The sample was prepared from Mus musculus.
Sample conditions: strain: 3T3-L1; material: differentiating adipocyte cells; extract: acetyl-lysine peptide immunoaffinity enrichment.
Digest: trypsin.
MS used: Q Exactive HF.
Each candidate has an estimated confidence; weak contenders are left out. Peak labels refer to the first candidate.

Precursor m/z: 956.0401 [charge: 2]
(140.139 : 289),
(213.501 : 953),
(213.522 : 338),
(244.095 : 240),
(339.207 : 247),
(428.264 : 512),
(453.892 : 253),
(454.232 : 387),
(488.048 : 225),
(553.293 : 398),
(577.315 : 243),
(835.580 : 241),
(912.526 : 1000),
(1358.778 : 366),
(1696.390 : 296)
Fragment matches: 244.095 is internal QD; 339.207 is b(3); 428.264 is y(4); 454.232 is b(4); 553.293 is b(5); 912.526 is y(10); 1358.778 is y(13)
Top candidate: PLQDVYK[+42.0106]IGGIGTVPVGR
Chance of being right: 0.90
Theoretical neutral mass: 1910.0625 Da; Precursor mass error: +1.6 ppm; Intensity explained: 53%; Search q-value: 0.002; Observed mass: 1910.066 Da; Cleavage: one end was not made by the enzyme; Order not shown by the fragments: P1-Q3, Y6-I8, G9-V14, P15-R18